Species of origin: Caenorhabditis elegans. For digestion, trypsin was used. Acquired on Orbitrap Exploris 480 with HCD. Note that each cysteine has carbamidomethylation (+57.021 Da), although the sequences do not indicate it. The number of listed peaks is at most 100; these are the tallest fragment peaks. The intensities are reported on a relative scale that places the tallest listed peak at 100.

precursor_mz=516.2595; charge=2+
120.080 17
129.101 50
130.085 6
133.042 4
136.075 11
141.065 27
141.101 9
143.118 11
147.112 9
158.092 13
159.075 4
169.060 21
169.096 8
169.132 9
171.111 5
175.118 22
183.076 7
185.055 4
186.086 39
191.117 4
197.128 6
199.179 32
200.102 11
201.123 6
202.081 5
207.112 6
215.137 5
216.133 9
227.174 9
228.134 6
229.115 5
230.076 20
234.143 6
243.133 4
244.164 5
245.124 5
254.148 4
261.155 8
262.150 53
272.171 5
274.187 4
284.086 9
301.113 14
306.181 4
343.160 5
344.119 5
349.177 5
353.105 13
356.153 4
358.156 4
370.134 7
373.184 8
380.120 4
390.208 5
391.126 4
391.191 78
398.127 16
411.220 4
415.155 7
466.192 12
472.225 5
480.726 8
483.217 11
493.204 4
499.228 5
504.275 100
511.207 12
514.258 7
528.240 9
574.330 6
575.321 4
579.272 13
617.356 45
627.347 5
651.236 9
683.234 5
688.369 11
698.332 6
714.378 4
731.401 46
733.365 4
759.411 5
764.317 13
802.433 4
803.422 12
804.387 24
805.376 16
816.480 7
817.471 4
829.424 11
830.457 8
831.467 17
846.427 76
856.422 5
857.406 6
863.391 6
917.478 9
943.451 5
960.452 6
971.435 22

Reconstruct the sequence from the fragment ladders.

Taking the precursor at m/z 516.2595 with its charge of 2+, we get a neutral mass of 1030.504 Da.

y series read C-terminus first; origin at water plus a proton (19.018):
y1 175.118: +156.100 = R
y2 262.150: +87.032 = S
y3 391.191: +129.041 = E
y4 504.275: +113.084 = L/I
y5 617.356: +113.081 = L/I
y6 731.401: +114.045 = N
y7 846.427: +115.026 = D
Gap between the last y ion and the whole peptide (MH+): 185.08 = a gap consistent with A + N, or G + Q

For the b series, read from the N-terminus and start from a proton (1.007):
b2 186.086: +185.079 = a gap consistent with A + N, or G + Q
b3 301.113: +115.027 = D
b4 415.155: +114.042 = N
b5 528.240: +113.085 = L/I

Together the steps give (185.079 Da)DNLLESR, with each open stretch written as its mass. L is written for L/I.

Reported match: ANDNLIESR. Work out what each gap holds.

- AN: calculated 185.080, observed 185.079
The whole peptide comes to 1030.504 Da, against 1030.504 measured.

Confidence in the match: high
Interpreted peaks: y4 (504.275), y3 (391.191), y7 (846.427), y2 (262.150), y6 (731.401), y5 (617.356), b2 (186.086), LI-CO internal (199.179), y1 (175.118), b2-NH3 (169.060), ND internal (230.076), b4-NH3 (398.127), b3 (301.113), a2 (158.092), b5-NH3 (511.207), LI internal (227.174), b5 (528.240), b3-NH3 (284.086), y3-H2O (373.184), b4 (415.155), NL internal (228.134), ND-CO internal (202.081), DNL internal (343.160), y2-NH3 (245.124), NDN internal (344.119), y8-NH3++ (472.225), y8-NH3 (943.451), IE-CO internal (215.137), y6-NH3 (714.378), IE internal (243.133)